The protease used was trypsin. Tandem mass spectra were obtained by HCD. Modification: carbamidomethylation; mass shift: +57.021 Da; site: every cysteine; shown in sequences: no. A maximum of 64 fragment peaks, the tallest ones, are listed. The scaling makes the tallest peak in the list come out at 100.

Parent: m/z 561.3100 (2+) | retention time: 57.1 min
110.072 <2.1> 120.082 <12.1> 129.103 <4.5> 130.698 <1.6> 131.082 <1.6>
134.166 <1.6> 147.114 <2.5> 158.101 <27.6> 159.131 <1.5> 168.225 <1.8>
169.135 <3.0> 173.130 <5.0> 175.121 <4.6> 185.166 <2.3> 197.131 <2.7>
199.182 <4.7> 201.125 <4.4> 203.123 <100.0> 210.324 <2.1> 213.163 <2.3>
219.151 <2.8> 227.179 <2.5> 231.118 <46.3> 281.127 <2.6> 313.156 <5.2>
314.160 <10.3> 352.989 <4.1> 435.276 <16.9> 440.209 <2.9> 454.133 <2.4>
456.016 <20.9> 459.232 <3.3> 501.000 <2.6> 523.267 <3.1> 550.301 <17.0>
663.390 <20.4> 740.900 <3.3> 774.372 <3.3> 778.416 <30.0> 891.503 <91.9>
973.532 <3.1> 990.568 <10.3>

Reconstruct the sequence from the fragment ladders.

The neutral mass of the precursor (m/z 561.3100, 2+) is 1120.605 Da.

y fragments, read from the C-terminus, starting with one water and one proton (19.018):
y1 175.121: +156.103 = R
y3 435.276: +260.155 = a gap (could be F + L/I, in either order)
y4 550.301: +115.025 = D
y5 663.390: +113.089 = L/I
y6 778.416: +115.026 = D
y7 891.503: +113.087 = L/I
y8 990.568: +99.065 = V
The whole peptide (MH+) lies 131.04 above the last y ion, matching M

b ions: N-terminus first, starting mass one proton (1.007):
b2 231.118: +230.111 = a gap (could be M + V, in either order)
b4 459.232: +228.114 = a gap (could be D + L/I, or E + V, in either order)

That gives MVLDLD{260.155}R; these steps do not settle the rest. L = Leu or Ile.

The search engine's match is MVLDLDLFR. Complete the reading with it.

260.155 = LF (calculated 260.152)
Peptide mass: 1120.595 Da (calculated).

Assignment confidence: firm
Marked peaks: 175.121 [y1], 435.276 [y3], 550.301 [y4], 663.390 [y5], 778.416 [y6], 891.503 [y7], 990.568 [y8], 231.118 [b2], 459.232 [b4], 203.123 [a2], 185.166 [internal VL-CO], 213.163 [internal VL], 120.082 [imm(F)]